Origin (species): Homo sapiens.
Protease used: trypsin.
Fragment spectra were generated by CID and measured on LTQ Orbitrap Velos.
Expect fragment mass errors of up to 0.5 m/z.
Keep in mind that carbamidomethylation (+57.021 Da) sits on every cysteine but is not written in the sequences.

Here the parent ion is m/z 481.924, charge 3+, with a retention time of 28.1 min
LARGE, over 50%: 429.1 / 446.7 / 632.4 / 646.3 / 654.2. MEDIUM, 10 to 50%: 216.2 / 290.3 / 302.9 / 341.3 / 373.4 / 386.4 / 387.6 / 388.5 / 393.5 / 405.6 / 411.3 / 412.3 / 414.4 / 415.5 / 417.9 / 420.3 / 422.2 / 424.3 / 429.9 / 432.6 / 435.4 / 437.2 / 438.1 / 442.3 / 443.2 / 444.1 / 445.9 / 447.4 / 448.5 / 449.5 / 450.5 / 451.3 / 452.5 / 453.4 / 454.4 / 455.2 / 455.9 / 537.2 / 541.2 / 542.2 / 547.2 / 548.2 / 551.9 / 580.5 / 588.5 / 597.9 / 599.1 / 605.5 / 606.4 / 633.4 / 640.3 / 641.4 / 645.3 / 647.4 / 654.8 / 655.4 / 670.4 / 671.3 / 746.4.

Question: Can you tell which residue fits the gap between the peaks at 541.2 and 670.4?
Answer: A residue mass of 129.0, that of glutamate (E), matches the observed gap of 129.2.

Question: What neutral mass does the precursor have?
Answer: Using (m/z − 1.00728) × 3, the mass is 1442.750 Da.

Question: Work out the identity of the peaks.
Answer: 341.3 = y3, 454.4 = y4, 541.2 = y5, 670.4 = y6, 597.9 = y10(2+), 654.2 = y11(2+), 645.3 = b5, 452.5 = b7(2+), 671.3 = y6+i

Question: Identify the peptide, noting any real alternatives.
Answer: K(+8.01)LEEHEESLVGR(+10.01), probability 99%

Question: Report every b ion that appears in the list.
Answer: b5 and b7.